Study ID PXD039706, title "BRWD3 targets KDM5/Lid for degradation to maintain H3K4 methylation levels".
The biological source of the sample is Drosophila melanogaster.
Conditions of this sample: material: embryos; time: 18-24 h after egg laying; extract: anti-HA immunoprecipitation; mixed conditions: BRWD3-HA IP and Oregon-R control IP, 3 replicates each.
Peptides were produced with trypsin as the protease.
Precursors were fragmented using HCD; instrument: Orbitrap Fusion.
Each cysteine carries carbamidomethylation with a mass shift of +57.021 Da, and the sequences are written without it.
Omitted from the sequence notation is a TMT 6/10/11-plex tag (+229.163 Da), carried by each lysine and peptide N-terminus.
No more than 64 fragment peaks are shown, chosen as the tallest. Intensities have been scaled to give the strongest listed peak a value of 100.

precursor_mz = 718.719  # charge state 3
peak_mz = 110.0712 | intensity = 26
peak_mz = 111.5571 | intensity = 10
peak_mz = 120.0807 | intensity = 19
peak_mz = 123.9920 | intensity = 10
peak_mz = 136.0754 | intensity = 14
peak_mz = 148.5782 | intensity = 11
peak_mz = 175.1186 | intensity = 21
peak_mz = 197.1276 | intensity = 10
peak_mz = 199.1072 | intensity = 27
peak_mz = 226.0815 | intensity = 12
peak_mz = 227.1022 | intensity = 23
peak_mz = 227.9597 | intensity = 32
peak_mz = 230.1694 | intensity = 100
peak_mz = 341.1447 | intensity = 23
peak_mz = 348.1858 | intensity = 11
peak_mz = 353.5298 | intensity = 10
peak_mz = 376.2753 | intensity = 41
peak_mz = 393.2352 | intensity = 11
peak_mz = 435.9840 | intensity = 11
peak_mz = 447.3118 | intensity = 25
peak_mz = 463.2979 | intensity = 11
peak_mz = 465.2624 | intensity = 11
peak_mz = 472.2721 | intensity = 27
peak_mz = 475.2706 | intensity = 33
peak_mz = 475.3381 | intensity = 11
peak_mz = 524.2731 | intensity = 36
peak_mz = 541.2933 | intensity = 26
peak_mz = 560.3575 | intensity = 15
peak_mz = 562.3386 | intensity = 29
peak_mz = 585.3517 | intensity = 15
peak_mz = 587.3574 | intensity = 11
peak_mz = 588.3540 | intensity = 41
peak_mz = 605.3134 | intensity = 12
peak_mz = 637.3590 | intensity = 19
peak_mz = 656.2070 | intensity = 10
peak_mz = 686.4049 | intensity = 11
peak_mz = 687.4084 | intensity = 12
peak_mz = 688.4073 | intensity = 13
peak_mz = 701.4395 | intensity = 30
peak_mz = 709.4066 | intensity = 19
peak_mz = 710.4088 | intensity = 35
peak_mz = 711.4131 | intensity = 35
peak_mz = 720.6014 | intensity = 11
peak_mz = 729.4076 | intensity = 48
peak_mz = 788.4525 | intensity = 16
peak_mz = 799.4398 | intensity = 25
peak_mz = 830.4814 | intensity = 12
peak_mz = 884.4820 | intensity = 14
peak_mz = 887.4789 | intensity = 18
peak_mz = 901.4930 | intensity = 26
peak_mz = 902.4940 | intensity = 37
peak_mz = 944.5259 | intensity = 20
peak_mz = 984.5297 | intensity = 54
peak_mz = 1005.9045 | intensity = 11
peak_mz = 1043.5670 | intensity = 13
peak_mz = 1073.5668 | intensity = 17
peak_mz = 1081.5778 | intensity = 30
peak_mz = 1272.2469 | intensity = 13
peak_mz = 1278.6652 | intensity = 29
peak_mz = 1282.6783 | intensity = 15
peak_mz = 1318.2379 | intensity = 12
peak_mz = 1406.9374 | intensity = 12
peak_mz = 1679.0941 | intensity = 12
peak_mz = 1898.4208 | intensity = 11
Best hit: SGTILENEPPGTPVMQVR
Confidence in the match: 99%
PTMs: only the fixed ones; Calculated monoisotopic mass: 2153.1353 Da; Intensity explained: 36%; Bond coverage: 10 of 17; Observed mass: 2153.135 Da; Residues the ladder does not order: S1-T3, G11-T12, P13-V17
Explained peaks:
peak_mz = 110.0712 | intensity = 26 | ann = ?
peak_mz = 111.5571 | intensity = 10 | ann = ?
peak_mz = 120.0807 | intensity = 19 | ann = ?
peak_mz = 123.9920 | intensity = 10 | ann = ?
peak_mz = 136.0754 | intensity = 14 | ann = ?
peak_mz = 148.5782 | intensity = 11 | ann = ?
peak_mz = 175.1186 | intensity = 21 | ann = y(1)
peak_mz = 197.1276 | intensity = 10 | ann = ?
peak_mz = 199.1072 | intensity = 27 | ann = ?
peak_mz = 226.0815 | intensity = 12 | ann = ?
peak_mz = 227.1022 | intensity = 23 | ann = ?
peak_mz = 227.9597 | intensity = 32 | ann = ?
peak_mz = 230.1694 | intensity = 100 | ann = tag ion
peak_mz = 341.1447 | intensity = 23 | ann = internal-NEP
peak_mz = 348.1858 | intensity = 11 | ann = ?
peak_mz = 353.5298 | intensity = 10 | ann = ?
peak_mz = 376.2753 | intensity = 41 | ann = ?
peak_mz = 393.2352 | intensity = 11 | ann = ?
peak_mz = 435.9840 | intensity = 11 | ann = ?
peak_mz = 447.3118 | intensity = 25 | ann = ?
peak_mz = 463.2979 | intensity = 11 | ann = ?
peak_mz = 465.2624 | intensity = 11 | ann = ?
peak_mz = 472.2721 | intensity = 27 | ann = ?
peak_mz = 475.2706 | intensity = 33 | ann = b(3)
peak_mz = 475.3381 | intensity = 11 | ann = ?
peak_mz = 524.2731 | intensity = 36 | ann = ?
peak_mz = 541.2933 | intensity = 26 | ann = y(10) 2+
peak_mz = 560.3575 | intensity = 15 | ann = a(4)
peak_mz = 562.3386 | intensity = 29 | ann = ?
peak_mz = 585.3517 | intensity = 15 | ann = ?
peak_mz = 587.3574 | intensity = 11 | ann = ?
peak_mz = 588.3540 | intensity = 41 | ann = b(4)
peak_mz = 605.3134 | intensity = 12 | ann = ?
peak_mz = 637.3590 | intensity = 19 | ann = ?
peak_mz = 656.2070 | intensity = 10 | ann = ?
peak_mz = 686.4049 | intensity = 11 | ann = ?
peak_mz = 687.4084 | intensity = 12 | ann = ?
peak_mz = 688.4073 | intensity = 13 | ann = ?
peak_mz = 701.4395 | intensity = 30 | ann = b(5)
peak_mz = 709.4066 | intensity = 19 | ann = ?
peak_mz = 710.4088 | intensity = 35 | ann = ?
peak_mz = 711.4131 | intensity = 35 | ann = ?
peak_mz = 720.6014 | intensity = 11 | ann = ?
peak_mz = 729.4076 | intensity = 48 | ann = y(6)
peak_mz = 788.4525 | intensity = 16 | ann = ?
peak_mz = 799.4398 | intensity = 25 | ann = ?
peak_mz = 830.4814 | intensity = 12 | ann = b(6)
peak_mz = 884.4820 | intensity = 14 | ann = ?
peak_mz = 887.4789 | intensity = 18 | ann = y(8)
peak_mz = 901.4930 | intensity = 26 | ann = ?
peak_mz = 902.4940 | intensity = 37 | ann = ?
peak_mz = 944.5259 | intensity = 20 | ann = b(7)
peak_mz = 984.5297 | intensity = 54 | ann = y(9)
peak_mz = 1005.9045 | intensity = 11 | ann = ?
peak_mz = 1043.5670 | intensity = 13 | ann = ?
peak_mz = 1073.5668 | intensity = 17 | ann = b(8)
peak_mz = 1081.5778 | intensity = 30 | ann = y(10)
peak_mz = 1272.2469 | intensity = 13 | ann = ?
peak_mz = 1278.6652 | intensity = 29 | ann = ?
peak_mz = 1282.6783 | intensity = 15 | ann = ?
peak_mz = 1318.2379 | intensity = 12 | ann = ?
peak_mz = 1406.9374 | intensity = 12 | ann = ?
peak_mz = 1679.0941 | intensity = 12 | ann = ?
peak_mz = 1898.4208 | intensity = 11 | ann = ?